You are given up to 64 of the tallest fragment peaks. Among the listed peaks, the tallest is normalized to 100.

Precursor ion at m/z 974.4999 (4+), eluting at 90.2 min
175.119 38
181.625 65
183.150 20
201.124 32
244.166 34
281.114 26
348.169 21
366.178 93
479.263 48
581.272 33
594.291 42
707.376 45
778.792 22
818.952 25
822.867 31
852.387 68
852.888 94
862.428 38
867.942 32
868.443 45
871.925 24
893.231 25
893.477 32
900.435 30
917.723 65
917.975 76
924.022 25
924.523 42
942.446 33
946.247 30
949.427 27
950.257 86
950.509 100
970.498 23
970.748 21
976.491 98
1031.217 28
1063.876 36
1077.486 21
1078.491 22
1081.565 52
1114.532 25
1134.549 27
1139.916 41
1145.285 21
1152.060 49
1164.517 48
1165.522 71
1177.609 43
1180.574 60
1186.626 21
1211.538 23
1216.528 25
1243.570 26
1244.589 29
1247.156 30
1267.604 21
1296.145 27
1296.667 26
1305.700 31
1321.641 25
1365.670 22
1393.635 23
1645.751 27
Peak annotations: 244.166 y(2) +PK, 581.272 y(5) +GLS[+79.9663], 1180.574 y(11), 1267.604 y(12) +S, 867.942 y(16)++, 366.178 b(3) +DIH, 479.263 b(4) +L, 594.291 b(5) +D, 707.376 b(6) +L, 1305.700 b(12), 818.952 y(16)-H3PO4++, 924.022 y(18)-H3PO4++, 348.169 b(3)-H2O, 1177.609 b(22)-NH3++, 201.124 a(2), 868.443 y(16)++ isotope, 924.523 y(18)-H3PO4++ isotope
ID: DIHLDLPSTTLVGKDTEDPLPIKESEQTAAVGLS[+79.9663]PK, 85%
Chemical formula: C167H277N42O62P
Theoretical neutral mass: 3893.9551 Da
Precursor error: +3.9 ppm
Matched intensity: 27%
Bonds covered: 10 of 35
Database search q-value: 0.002
Neutral mass: 3893.970 Da

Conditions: Source organism: Cricetulus griseus. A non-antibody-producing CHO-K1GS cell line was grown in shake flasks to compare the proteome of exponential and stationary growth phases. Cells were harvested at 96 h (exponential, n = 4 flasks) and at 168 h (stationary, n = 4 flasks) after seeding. Digest: trypsin. Run on Orbitrap Eclipse, fragmented with HCD.